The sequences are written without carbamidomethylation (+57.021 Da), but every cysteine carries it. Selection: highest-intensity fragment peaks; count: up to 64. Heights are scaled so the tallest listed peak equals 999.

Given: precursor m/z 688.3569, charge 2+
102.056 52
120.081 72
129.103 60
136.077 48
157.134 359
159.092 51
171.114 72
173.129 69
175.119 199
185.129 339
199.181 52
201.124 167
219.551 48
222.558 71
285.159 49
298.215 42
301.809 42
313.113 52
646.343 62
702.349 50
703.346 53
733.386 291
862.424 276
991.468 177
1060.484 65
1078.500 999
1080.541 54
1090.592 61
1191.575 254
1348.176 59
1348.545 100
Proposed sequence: ALISEESATEVAR (99%)
Bond coverage: 7 of 12
Precursor neutral mass: 1374.699 Da
Specificity: one end was not made by the enzyme
Residues the ladder does not order: A1-L2, A8-A12
Interpreted peaks:
175.12: y1 +R
646.34: y6
733.39: y7 +S
862.42: y8 +E
991.47: y9 +E
1078.50: y10 +S
1191.58: y11 +I
185.13: b2 +AL
298.22: b3 +I
1060.48: y10-H2O
157.13: a2
171.11: VA internal
173.13: IS-CO internal
201.12: IS internal
102.06: imm. E

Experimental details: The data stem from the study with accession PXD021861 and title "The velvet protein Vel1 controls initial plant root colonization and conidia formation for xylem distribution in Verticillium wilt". The sample material stems from Verticillium dahliae JR2. Recorded for this sample: strain: JR2; material: mycelium; medium: potato dextrose medium; time: 72 h growth; extract: GFP-Trap affinity pull-down. Digest: trypsin. Data acquired on Q Exactive HF. Fragment peaks have been charge-reduced to 1+ wherever their charge could be determined.